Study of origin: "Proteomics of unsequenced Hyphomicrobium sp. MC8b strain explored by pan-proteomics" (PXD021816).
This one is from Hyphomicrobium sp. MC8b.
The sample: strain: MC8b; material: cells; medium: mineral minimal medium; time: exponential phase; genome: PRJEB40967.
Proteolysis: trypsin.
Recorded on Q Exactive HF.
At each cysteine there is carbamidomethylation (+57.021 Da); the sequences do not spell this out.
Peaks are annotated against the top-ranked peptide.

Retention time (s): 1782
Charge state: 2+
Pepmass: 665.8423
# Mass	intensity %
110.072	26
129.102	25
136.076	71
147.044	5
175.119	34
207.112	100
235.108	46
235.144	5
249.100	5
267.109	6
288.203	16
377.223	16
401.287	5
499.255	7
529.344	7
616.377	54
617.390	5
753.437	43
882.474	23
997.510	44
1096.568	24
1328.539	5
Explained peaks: 110.072 (imm(H)) | 136.076 (imm(Y)) | 175.119 (y1) | 207.112 (a2) | 235.108 (b2) | 249.100 (int(EH-H2O)) | 267.109 (int(EH)) | 288.203 (y2) | 377.223 (y6++) | 401.287 (y3) | 499.255 (y8++) | 529.344 (y4) | 616.377 (y5) | 753.437 (y6) | 882.474 (y7) | 997.510 (y8) | 1096.568 (y9)
Top hit: AYVDEHSQIIR
Confidence: almost certain, 99%
Mods: none
Calculated monoisotopic mass: 1329.6677 Da
Precursor mass error: +1.8 ppm
Matched intensity: 92%
Backbone bonds with an ion: 9 of 10
Residues the ladder does not order: A1-Y2